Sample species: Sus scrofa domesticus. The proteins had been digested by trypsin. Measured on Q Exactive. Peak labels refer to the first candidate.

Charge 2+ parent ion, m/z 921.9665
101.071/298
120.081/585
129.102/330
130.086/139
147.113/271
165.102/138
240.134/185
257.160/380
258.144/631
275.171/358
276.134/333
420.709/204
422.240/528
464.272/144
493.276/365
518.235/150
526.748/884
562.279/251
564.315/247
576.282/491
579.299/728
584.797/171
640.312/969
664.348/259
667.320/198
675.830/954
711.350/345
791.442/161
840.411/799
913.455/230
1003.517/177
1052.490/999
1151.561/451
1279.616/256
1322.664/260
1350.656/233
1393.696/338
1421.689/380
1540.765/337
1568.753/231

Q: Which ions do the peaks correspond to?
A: 101.071: imm. Q, 120.081: imm. F, 129.102: y_1-H2O, 130.086: y_1-NH3, 147.113: y_1, 257.160: y_2-H2O, 258.144: y_2-NH3, 275.171: y_2, 276.134: int FQ, 422.240: y_3, 464.272: b_4, 493.276: y_4, 518.235: b_9-NH3^2, 526.748: b_9^2, 564.315: y_5, 576.282: b_10^2, 579.299: b_5, 640.312: b_11^2, 667.320: b_12-NH3^2, 675.830: b_12^2, 711.350: b_13^2, 791.442: y_7, 840.411: b_7, 913.455: p-NH3^2, 1003.517: y_9, 1052.490: b_9, 1151.561: b_10, 1279.616: b_11, 1322.664: a_12, 1350.656: b_12, 1393.696: a_13, 1421.689: b_13, 1540.765: a_14, 1568.753: b_14

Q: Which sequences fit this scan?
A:
- RLGHDFNPDVQAAFQK (99%)

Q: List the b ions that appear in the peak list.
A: b4, b5, b7, b9, b10, b11, b12, b13 and b14.